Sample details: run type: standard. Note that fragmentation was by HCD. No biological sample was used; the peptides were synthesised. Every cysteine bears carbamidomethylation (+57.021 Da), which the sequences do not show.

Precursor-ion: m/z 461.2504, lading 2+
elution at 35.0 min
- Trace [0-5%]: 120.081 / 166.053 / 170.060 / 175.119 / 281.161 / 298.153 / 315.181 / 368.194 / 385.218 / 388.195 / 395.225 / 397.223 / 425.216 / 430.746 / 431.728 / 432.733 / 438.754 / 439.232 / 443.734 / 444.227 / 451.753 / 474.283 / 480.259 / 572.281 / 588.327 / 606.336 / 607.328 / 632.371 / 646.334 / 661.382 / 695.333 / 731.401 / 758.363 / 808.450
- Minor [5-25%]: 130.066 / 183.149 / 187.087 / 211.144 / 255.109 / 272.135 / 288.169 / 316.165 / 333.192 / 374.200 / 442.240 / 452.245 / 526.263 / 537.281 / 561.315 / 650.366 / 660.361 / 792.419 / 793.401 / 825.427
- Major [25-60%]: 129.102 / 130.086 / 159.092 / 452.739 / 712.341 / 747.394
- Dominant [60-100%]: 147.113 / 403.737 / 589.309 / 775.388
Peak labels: 589.309: b5, 775.388: b6, 403.737: y6 2+, 147.113: y1, 129.102: y1-H2O, 159.092: immonium W, 747.394: a6, 130.086: y1-NH3, 452.739: prec-NH3 2+, 333.192: y2, 561.315: a5, 452.245: prec-H2O 2+, 650.366: y5, 255.109: b2-NH3, 442.240: b4, 272.135: b2, 537.281: y4, 316.165: y2-NH3, 120.081: immonium F, 388.195: b6 2+, 315.181: y2-H2O, 474.283: RLGF internal, 480.259: y3, 385.218: b3, 572.281: b5-NH3, 758.363: b6-NH3, 395.225: y6-NH3 2+, 425.216: b4-NH3, 368.194: b3-NH3
Sequences that fit:
  DRLGFWK: 99%
Formula: C44H64N12O10 | Calculated mass: 920.4868 Da | Precursor mass error: -0.6 ppm | Bonds covered: 6 of 6 | Observed mass: 920.486 Da | Stretches of unproven order: none